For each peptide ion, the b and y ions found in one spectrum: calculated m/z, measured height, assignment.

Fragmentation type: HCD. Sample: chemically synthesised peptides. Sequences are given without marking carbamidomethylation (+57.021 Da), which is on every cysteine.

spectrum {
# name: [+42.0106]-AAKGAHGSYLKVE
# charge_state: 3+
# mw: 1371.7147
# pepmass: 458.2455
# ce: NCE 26
289.656 ... 100.0 b6^2 / 148.060 ... 59.0 y1 /
630.341 ... 52.0 y12^2 / 563.804 ... 51.0 b11^2 /
247.129 ... 50.0 y2 / 530.775 ... 44.0 y10^2 /
318.167 ... 43.0 b7^2 / 441.246 ... 35.0 b5 /
361.683 ... 34.0 b8^2 / 613.338 ... 32.0 b12^2 /
443.214 ... 30.0 b9^2 / 795.425 ... 30.0 y7 /
594.822 ... 28.0 y11^2 / 375.224 ... 26.0 y3 /
998.505 ... 23.0 b10 / 488.308 ... 22.0 y4 /
499.756 ... 22.0 b10^2 / 578.305 ... 18.0 b6 /
651.371 ... 17.0 y5 / 738.403 ... 16.0 y6 /
466.745 ... 12.0 y8^2 / 185.092 ... 8.0 b2 /
326.189 ... 4.0 y5^2 / 370.208 ... 4.0 b4 /
398.216 ... 4.0 y7^2 / 722.358 ... 4.0 b8 /
502.264 ... 2.0 y9^2 / 635.326 ... 2.0 b7 /
1060.542 ... 2.0 y10 / 313.187 ... 1.0 b3
}

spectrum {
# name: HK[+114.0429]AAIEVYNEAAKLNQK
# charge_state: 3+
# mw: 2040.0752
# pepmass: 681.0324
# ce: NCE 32
764.405 ... 100.0 b6 / 863.473 ... 77.0 b7 /
772.468 ... 55.0 y7 / 1015.553 ... 55.0 y9 /
701.430 ... 41.0 y6 / 380.204 ... 39.0 b2 /
502.298 ... 37.0 y4 / 901.510 ... 35.0 y8 /
635.362 ... 32.0 b5 / 389.214 ... 30.0 y3 /
147.113 ... 29.0 y1 / 382.706 ... 26.0 b6^2 /
522.278 ... 23.0 b4 / 1178.616 ... 23.0 y10 /
1026.537 ... 22.0 b8 / 589.812 ... 21.0 y10^2 /
432.240 ... 20.0 b7^2 / 630.393 ... 20.0 y5 /
508.280 ... 12.0 y9^2 / 318.185 ... 9.0 b5^2 /
451.241 ... 9.0 b3
}

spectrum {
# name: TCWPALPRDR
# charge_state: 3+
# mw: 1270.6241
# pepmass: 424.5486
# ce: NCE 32
412.741 ... 100.0 y7^2 / 505.780 ... 36.0 y8^2 /
175.119 ... 24.0 y1 / 262.086 ... 16.0 b2 /
585.795 ... 10.0 y9^2 / 290.146 ... 5.0 y2 /
364.214 ... 5.0 y6^2 / 543.300 ... 5.0 y4 /
824.474 ... 4.0 y7 / 328.696 ... 3.0 y5^2 /
727.421 ... 3.0 y6 / 272.154 ... 2.0 y4^2 /
656.384 ... 2.0 y5
}

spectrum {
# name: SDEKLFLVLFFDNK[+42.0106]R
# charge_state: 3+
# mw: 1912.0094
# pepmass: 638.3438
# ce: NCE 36
721.363 ... 100.0 y5 / 868.431 ... 77.0 y6 /
574.294 ... 57.0 y4 / 459.267 ... 46.0 y3 /
833.440 ... 38.0 b7 / 932.509 ... 27.0 b8 /
981.515 ... 24.0 y7 / 720.356 ... 19.0 b6 /
573.288 ... 14.0 b5 / 175.119 ... 11.0 y1 /
1045.593 ... 7.0 b9 / 460.204 ... 6.0 b4 /
345.224 ... 5.0 y2 / 203.066 ... 4.0 b2 /
332.109 ... 3.0 b3 / 361.185 ... 3.0 y5^2 /
1080.584 ... 3.0 y8 / 434.719 ... 1.0 y6^2
}

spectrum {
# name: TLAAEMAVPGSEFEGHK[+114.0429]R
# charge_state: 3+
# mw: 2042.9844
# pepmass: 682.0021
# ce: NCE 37
1257.597 ... 100.0 y10 / 629.302 ... 59.0 y10^2 /
215.139 ... 47.0 b2 / 611.337 ... 28.0 y4 /
1160.544 ... 22.0 y9 / 887.448 ... 20.0 y6 /
286.176 ... 19.0 b3 / 740.380 ... 18.0 y5 /
552.265 ... 17.0 y8^2 / 175.119 ... 14.0 y1 /
1103.523 ... 10.0 y8 / 580.776 ... 9.0 y9^2 /
417.257 ... 8.0 y2 / 1016.491 ... 7.0 y7 /
1356.666 ... 4.0 y11 / 357.213 ... 3.0 b4 /
444.228 ... 3.0 y6^2 / 486.256 ... 3.0 b5 /
554.316 ... 3.0 y3 / 678.836 ... 3.0 y11^2
}

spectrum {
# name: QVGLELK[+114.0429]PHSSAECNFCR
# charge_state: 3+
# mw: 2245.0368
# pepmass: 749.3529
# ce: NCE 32
1364.547 ... 100.0 y11 / 1130.435 ... 55.0 y9 /
682.777 ... 47.0 y11^2 / 1009.962 ... 36.0 y16^2 /
1043.403 ... 29.0 y8 / 634.251 ... 28.0 y10^2 /
803.846 ... 26.0 y12^2 / 924.909 ... 19.0 y14^2 /
1267.494 ... 17.0 y10 / 756.292 ... 16.0 y5 /
885.334 ... 16.0 y6 / 956.371 ... 15.0 y7 /
860.388 ... 14.0 y13^2 / 228.134 ... 11.0 b2 /
175.119 ... 9.0 y1 / 285.156 ... 5.0 b3 /
981.451 ... 5.0 y15^2 / 335.150 ... 4.0 y2 /
596.261 ... 4.0 y4 / 1059.496 ... 4.0 y17^2 /
482.218 ... 3.0 y3
}

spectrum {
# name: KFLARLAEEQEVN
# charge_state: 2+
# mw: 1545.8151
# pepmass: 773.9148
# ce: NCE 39
133.061 ... 100.0 y1 / 1058.599 ... 66.1 b9 /
929.557 ... 35.6 b8 / 232.129 ... 32.2 y2 /
593.833 ... 25.4 b10^2 / 1315.700 ... 23.7 b11 /
616.393 ... 22.0 b5 / 529.803 ... 20.3 b9^2 /
800.514 ... 18.6 b7 / 1186.658 ... 18.6 b10 /
276.171 ... 13.6 b2 / 658.354 ... 10.2 b11^2 /
729.477 ... 8.5 b6 / 1271.659 ... 8.5 y11 /
389.255 ... 6.8 b3 / 460.292 ... 5.1 b4 /
465.282 ... 5.1 b8^2 / 400.761 ... 3.4 b7^2
}

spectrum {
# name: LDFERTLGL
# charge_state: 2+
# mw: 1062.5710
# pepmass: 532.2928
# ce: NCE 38
835.467 ... 100.0 y7 / 950.494 ... 77.0 y8 /
688.399 ... 29.0 y6 / 229.118 ... 22.0 b2 /
559.356 ... 20.0 y5 / 132.102 ... 19.0 y1 /
189.123 ... 18.0 y2 / 762.378 ... 14.0 b6 /
932.484 ... 12.0 b8 / 661.330 ... 8.0 b5 /
875.462 ... 5.0 b7 / 302.207 ... 1.0 y3
}

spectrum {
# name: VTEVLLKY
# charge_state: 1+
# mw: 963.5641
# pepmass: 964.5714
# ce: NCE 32
330.166 ... 100.0 b3 / 429.234 ... 82.0 b4 /
542.318 ... 48.0 b5 / 310.176 ... 42.0 y2 /
423.260 ... 18.0 y3 / 201.123 ... 16.0 b2 /
536.344 ... 13.0 y4 / 655.403 ... 11.0 b6 /
635.413 ... 6.0 y5 / 764.455 ... 3.0 y6 /
865.503 ... 2.0 y7
}